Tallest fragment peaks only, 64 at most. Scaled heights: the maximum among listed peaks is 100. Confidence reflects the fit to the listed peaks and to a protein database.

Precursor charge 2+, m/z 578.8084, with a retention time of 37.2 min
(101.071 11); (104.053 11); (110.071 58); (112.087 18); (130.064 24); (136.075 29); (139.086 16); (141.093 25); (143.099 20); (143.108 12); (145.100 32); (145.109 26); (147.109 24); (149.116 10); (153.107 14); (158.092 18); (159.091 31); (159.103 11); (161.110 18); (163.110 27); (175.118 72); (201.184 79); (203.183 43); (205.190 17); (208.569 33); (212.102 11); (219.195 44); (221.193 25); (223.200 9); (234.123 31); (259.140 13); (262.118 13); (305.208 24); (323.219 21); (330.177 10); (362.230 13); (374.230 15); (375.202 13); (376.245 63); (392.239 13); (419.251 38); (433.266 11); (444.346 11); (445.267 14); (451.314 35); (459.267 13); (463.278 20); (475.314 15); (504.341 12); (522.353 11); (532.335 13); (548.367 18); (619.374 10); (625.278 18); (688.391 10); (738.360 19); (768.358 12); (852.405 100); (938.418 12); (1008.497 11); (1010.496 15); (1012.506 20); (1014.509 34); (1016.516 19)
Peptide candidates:
  (+304.21)-NISC(+45.99)LTR - 0.95
Modifications: an iTRAQ 8-plex tag on the N-terminus and methylthio (MMTS) blocking on C4 | Theoretical neutral mass: 1155.6047 Da | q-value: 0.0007 | Precursor neutral mass: 1155.602 Da | Residues whose order the peaks leave open: L5-T6
Peak labels:
ion	m/z
imm R-NH3	112.087
y1-NH3	158.092
y1	175.118
y2-NH3	259.140
tag ion	305.208
b1	419.251
a2	504.341
b2	532.335
b3	619.374
y5	625.278
y6	738.360
b4	768.358

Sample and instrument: In terms of species, the sample is from Triticum aestivum. Sample details: strain: near-isogenic line pair qDSI.4B.1-8; material: flag leaf; time: 7 days after anthesis; fraction: 8. Proteins were digested with trypsin. Data acquired on Q Exactive HF.